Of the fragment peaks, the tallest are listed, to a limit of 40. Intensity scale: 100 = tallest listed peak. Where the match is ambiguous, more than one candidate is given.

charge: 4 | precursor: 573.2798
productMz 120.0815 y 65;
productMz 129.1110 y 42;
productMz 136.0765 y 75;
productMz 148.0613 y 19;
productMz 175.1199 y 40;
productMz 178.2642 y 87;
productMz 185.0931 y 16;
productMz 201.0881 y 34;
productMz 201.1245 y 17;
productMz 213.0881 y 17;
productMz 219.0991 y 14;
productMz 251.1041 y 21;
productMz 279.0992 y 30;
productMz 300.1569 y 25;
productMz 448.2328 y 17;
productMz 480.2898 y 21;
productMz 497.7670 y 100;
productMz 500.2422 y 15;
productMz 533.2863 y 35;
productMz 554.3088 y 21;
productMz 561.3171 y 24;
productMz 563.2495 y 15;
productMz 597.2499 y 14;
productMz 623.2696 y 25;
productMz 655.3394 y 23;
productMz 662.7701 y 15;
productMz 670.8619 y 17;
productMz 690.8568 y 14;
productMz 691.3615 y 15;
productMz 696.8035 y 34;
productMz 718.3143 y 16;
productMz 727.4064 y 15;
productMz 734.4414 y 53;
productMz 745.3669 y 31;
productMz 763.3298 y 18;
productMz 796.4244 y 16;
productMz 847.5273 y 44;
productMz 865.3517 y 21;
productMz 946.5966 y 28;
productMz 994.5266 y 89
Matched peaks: y1 (175.1199), y6 (796.4244), y8 (994.5266), y8^2 (497.7670), y9^2 (554.3088), y11^2 (655.3394), y12^2 (690.8568), b5 (563.2495), b7 (763.3298), F immonium (120.0815), Y immonium (136.0765), y12^2+i (691.3615)
Match: VYDNAAEFASDIPTYAHHLR - highly likely, 90%
Mods: none; Formula: C103H148N28O32; Error: +3.8 ppm; Backbone bonds with an ion: 8 of 19; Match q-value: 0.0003; From protein: Choline sulfatase protein (betC, Q2K0W5); Protein positions: 70-89; Protein's organism: Rhizobium etli; Stretches of unproven order: V1-A5, A6-E7, S10-D11, P13-T14, Y15-L19

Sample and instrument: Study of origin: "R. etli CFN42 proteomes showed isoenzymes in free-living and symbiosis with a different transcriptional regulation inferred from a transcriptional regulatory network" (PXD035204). The sample derives from Rhizobium etli CFN 42. Recorded for this sample: strain: CFN42; material: bacteroids from root nodules; setting: symbiosis with Phaseolus vulgaris; time: 18 days post-inoculation. Enzyme used for proteolysis: trypsin. Setup: LTQ, HCD.